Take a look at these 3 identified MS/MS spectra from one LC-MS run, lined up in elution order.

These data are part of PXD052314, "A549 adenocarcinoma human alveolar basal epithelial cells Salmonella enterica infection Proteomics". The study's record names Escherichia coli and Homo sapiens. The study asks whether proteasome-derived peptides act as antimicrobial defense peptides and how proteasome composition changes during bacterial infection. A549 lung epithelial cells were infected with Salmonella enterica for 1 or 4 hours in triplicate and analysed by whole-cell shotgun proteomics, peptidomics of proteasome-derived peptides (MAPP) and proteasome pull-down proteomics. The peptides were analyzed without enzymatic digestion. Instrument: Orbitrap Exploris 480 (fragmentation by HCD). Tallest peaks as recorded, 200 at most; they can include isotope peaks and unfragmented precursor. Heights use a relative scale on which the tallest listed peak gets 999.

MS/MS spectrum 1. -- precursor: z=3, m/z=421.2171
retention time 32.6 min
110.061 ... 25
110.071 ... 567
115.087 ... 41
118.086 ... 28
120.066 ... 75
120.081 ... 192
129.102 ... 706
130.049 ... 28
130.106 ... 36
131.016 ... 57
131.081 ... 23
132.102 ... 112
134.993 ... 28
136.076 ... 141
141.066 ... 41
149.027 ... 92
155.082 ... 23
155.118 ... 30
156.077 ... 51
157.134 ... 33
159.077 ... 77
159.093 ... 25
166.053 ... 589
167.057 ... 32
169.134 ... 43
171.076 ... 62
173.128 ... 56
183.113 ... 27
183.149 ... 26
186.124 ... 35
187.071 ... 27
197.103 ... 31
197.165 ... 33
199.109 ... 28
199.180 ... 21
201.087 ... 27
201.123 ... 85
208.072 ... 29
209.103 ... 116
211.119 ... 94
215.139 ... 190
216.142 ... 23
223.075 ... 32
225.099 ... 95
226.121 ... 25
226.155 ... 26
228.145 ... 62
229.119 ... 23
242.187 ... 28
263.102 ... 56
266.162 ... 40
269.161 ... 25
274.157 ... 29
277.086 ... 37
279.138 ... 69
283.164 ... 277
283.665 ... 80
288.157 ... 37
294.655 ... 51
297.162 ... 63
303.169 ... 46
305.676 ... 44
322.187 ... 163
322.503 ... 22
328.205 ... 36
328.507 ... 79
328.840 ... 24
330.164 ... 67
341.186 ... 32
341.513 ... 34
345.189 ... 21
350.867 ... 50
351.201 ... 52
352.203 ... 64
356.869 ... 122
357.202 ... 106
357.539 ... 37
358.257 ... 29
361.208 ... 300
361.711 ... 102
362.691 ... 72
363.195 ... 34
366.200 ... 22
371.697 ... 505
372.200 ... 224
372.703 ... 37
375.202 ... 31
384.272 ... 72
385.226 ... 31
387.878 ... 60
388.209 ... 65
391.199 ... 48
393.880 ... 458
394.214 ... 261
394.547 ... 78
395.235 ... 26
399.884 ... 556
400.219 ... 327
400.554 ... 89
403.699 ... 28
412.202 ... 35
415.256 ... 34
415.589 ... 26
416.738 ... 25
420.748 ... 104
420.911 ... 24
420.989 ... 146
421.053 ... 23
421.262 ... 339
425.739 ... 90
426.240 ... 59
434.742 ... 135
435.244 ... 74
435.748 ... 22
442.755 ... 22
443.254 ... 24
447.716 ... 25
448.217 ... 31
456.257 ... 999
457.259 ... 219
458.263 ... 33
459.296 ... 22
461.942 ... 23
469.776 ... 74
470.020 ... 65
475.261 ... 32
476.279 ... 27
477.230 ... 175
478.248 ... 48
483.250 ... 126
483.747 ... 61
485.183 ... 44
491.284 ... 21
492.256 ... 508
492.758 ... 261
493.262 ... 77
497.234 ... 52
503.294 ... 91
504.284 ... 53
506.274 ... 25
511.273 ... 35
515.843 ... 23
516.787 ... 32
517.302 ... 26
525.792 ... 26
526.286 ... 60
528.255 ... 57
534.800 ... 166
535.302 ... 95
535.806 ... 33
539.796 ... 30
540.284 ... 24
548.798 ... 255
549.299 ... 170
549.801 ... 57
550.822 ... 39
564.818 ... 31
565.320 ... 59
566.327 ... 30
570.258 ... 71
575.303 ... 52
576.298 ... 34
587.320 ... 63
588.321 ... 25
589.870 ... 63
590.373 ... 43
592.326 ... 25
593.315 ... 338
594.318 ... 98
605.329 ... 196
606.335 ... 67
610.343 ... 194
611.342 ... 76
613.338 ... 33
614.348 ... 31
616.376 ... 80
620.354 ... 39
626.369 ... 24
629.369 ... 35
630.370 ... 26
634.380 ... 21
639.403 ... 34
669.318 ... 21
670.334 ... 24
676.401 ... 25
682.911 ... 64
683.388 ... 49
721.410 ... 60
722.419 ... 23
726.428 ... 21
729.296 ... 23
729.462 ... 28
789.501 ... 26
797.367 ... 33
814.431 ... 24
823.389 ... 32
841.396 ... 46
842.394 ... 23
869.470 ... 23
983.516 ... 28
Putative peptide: ARLDHKFDLM(+15.99)
ID confidence: very strong, 99%
Next best: none
Error: +0.8 ppm
Intensity explained: 49%
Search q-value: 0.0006
Peak annotations: 456.26 (b4); 166.05 (y1); 110.07 (imm(H)); 399.88 (p-64^3); 492.26 (b8^2); 371.70 (y6-64^2); 593.32 (b5); 400.22 (p-64^3 M+1); 361.21 (b6^2); 492.76 (b8^2 M+1); 548.80 (b9^2); 372.20 (y6-64^2 M+1); 457.26 (b4 M+1); 605.33 (y5-64); 120.08 (imm(F)); 215.14 (y2-64); 549.30 (b9^2 M+1); 434.74 (b7^2); 483.25 (b8-18^2); 361.71 (b6^2 M+1); 594.32 (b5 M+1); 211.12 (b2-17); 425.74 (b7-18^2); 400.55 (p-64^3 M+2); 493.26 (b8^2 M+2); 435.24 (b7^2 M+1); 279.14 (y2); 330.16 (y3-64); 606.34 (y5-64 M+1); 352.20 (b6-18^2); 297.16 (b5^2); 228.15 (b2); 483.75 (b8-18^2 M+1); 721.41 (b6); 565.32 (a5); 426.24 (b7-18^2 M+1); 549.80 (b9^2 M+2); 528.26 (int(DHKF)); 504.28 (int(KFDL)); 575.30 (b5-18); 391.20 (int(KFD)); 372.70 (y6-64^2 M+2); 288.16 (b5-18^2); 458.26 (b4 M+2); 167.06 (y1 M+1); 566.33 (a5 M+1); 539.80 (b9-18^2); 403.70 (y6^2); 540.28 (b9-17^2); 216.14 (y2-64 M+1); 722.42 (b6 M+1); 435.75 (b7^2 M+2)

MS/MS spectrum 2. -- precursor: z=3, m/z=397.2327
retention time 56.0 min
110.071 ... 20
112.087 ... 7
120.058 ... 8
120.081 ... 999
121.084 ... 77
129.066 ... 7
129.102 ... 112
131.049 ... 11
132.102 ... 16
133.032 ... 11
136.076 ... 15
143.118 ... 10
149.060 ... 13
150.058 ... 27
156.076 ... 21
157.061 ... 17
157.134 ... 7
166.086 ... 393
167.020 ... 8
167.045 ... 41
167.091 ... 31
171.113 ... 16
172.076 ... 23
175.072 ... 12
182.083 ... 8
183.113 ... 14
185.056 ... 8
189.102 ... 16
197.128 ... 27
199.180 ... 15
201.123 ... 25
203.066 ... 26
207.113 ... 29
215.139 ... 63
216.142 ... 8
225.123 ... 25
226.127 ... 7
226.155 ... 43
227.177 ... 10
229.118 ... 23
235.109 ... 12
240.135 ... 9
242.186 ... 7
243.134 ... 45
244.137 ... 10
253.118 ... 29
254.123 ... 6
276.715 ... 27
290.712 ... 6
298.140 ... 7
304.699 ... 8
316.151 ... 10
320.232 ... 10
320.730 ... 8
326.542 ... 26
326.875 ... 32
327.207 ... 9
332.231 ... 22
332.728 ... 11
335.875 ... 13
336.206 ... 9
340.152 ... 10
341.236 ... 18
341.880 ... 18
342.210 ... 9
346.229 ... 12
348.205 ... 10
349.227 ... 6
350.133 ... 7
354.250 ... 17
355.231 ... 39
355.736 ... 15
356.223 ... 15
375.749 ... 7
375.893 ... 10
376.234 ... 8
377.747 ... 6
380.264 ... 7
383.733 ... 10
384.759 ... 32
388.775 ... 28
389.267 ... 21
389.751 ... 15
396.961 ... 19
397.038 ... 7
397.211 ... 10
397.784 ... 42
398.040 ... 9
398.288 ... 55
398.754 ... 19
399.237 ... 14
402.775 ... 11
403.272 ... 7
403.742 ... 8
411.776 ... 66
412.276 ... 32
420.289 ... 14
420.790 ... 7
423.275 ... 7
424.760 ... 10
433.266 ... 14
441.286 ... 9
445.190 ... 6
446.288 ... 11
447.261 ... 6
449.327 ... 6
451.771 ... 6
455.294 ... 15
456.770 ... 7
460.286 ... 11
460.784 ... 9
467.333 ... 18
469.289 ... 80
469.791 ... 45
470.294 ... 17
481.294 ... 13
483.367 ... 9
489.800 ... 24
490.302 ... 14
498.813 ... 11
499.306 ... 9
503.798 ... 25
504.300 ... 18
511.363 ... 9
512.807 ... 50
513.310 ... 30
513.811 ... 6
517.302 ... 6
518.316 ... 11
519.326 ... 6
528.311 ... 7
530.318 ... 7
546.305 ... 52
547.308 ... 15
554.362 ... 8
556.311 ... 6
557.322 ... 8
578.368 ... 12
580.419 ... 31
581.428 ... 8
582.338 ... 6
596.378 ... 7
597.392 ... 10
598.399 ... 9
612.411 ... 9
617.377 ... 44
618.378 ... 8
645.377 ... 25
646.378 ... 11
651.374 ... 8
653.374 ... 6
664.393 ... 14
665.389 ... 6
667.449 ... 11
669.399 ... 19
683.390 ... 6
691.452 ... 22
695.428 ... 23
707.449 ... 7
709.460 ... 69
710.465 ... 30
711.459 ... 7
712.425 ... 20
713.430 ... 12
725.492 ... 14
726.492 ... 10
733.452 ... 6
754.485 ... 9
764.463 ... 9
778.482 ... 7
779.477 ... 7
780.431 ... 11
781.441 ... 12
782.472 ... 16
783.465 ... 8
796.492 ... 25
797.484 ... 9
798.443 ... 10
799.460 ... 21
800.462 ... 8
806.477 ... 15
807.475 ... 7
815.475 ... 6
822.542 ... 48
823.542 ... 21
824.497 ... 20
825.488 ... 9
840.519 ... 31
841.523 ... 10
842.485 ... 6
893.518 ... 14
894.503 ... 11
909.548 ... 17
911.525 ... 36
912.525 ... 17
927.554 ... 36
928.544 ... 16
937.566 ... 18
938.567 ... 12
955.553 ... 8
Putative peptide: PKKLLELDSF
ID confidence: very strong, 99%
Next best: none
Error: +0.7 ppm
Intensity explained: 56%
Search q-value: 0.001
Protein's organism: Homo sapiens
Peak annotations: 120.08 (imm(F)); 166.09 (y1); 469.29 (b8^2); 121.08 (imm(F) M+1); 709.46 (b6); 411.78 (b7^2); 215.14 (int(LE-28)); 512.81 (b9^2); 822.54 (b7); 469.79 (b8^2 M+1); 243.13 (int(LE)); 226.16 (b2); 355.23 (b6^2); 412.28 (b7^2 M+1); 167.09 (y1 M+1); 580.42 (b5); 513.31 (b9^2 M+1); 710.47 (b6 M+1); 253.12 (y2); 203.07 (int(DS)); 201.12 (int(LD-28)); 225.12 (int(LE-18)); 503.80 (b9-18^2); 229.12 (int(LD)); 691.45 (b6-18); 823.54 (b7 M+1); 467.33 (b4); 937.57 (b8); 504.30 (b9-18^2 M+1); 470.29 (b8^2 M+2); 354.25 (b3); 199.18 (int(LL-28)); 355.74 (b6^2 M+1); 346.23 (b6-18^2); 235.11 (y2-18); 938.57 (b8 M+1); 175.07 (int(DS-28)); 460.29 (b8-18^2); 402.78 (b7-18^2); 244.14 (int(LE) M+1); 227.18 (int(LL)); 316.15 (int(LDS)); 460.78 (b8-18^2 M+1); 483.37 (int(KKLL)); 216.14 (int(LE-28) M+1); 185.06 (int(DS-18)); 226.13 (int(LE-18) M+1); 350.13 (y3-18); 298.14 (int(LDS-18)); 242.19 (int(KL)); 254.12 (y2 M+1); 513.81 (b9^2 M+2); 449.33 (b4-18); 290.71 (b5^2); 445.19 (int(ELDS))

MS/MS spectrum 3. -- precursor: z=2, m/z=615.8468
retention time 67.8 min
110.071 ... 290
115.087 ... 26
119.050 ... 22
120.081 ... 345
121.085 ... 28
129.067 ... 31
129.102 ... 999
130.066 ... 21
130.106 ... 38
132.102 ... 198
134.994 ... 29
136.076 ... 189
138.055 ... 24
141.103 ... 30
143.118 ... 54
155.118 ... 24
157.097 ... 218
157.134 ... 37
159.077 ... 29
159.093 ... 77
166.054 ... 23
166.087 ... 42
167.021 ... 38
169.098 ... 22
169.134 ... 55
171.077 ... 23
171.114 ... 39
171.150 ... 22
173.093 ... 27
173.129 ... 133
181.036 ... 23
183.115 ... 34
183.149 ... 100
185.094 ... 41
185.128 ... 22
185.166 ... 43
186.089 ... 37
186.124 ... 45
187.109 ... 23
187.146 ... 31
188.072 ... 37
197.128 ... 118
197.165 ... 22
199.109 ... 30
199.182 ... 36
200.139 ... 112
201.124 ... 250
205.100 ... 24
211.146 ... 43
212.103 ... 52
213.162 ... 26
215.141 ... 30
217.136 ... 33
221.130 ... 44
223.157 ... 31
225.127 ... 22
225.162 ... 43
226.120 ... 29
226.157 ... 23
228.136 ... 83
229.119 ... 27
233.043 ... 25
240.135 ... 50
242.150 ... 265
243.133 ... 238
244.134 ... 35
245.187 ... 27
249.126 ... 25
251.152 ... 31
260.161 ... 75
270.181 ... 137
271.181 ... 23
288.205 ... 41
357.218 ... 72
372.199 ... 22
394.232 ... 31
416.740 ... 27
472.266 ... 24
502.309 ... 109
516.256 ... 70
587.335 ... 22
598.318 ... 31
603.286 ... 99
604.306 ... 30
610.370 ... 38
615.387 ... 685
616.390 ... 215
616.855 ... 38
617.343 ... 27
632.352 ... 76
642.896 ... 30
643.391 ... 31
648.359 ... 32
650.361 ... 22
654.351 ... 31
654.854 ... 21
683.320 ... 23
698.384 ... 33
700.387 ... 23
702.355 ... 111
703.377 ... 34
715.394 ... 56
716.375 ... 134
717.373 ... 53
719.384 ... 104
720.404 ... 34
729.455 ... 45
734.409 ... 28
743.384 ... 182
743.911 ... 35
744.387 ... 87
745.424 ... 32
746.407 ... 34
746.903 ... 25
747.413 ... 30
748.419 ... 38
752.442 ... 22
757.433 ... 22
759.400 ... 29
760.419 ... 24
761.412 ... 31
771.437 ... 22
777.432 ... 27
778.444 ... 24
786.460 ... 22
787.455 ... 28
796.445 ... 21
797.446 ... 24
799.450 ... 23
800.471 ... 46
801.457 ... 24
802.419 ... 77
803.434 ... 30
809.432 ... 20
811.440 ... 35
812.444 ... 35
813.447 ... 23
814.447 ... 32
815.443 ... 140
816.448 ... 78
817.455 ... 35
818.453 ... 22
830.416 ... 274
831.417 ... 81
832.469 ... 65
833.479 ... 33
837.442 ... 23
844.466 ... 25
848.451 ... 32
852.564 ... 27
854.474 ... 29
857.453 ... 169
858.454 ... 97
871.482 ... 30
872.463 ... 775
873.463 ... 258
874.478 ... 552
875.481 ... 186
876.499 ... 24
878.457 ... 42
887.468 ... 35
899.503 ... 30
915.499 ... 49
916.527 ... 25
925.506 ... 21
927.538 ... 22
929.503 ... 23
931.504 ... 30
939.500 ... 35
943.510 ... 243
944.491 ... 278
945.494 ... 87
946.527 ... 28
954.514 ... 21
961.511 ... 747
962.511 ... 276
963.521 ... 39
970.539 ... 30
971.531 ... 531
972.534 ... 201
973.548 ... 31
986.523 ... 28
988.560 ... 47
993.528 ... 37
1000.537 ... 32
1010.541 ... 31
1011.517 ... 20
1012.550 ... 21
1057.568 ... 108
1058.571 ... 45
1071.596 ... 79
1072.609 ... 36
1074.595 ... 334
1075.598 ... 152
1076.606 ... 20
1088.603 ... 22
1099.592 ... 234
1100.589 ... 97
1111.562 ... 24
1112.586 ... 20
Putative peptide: GVISPRFDVQL
ID confidence: very strong, 99%
Next best: none
Error: +1.8 ppm
Intensity explained: 56%
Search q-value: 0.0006
Protein's organism: Homo sapiens
Peak annotations: 129.10 (a2); 872.46 (b8); 961.51 (y8); 874.48 (y7); 971.53 (b9); 120.08 (imm(F)); 1074.60 (y9); 944.49 (y8-17); 962.51 (y8 M+1); 242.15 (y2-18); 873.46 (b8 M+1); 201.12 (int(IS)); 243.13 (y2-17); 1099.59 (b10); 157.10 (b2); 972.53 (b9 M+1); 132.10 (y1); 875.48 (y7 M+1); 743.38 (int(PRFDVQ)); 857.45 (y7-17); 1075.60 (y9 M+1); 270.18 (b3); 173.13 (int(IS-28)); 200.14 (int(VQ-28)); 1057.57 (y9-17); 1100.59 (b10 M+1); 858.45 (y7-17 M+1); 744.39 (int(PRFDVQ) M+1); 945.49 (y8-17 M+1); 228.14 (int(VQ)); 1071.60 (a10); 260.16 (y2); 516.26 (int(PRFD)); 1058.57 (y9-17 M+1); 185.17 (int(VI-28)); 185.09 (int(SP)); 963.52 (y8 M+2); 610.37 (b6); 130.11 (a2 M+1); 1072.61 (a10 M+1); 183.12 (int(IS-18)); 121.09 (imm(F) M+1); 777.43 (y6); 213.16 (int(VI)); 844.47 (a8); 271.18 (b3 M+1); 757.43 (b7); 587.34 (y10^2); 954.51 (b9-17); 1076.61 (y9 M+2)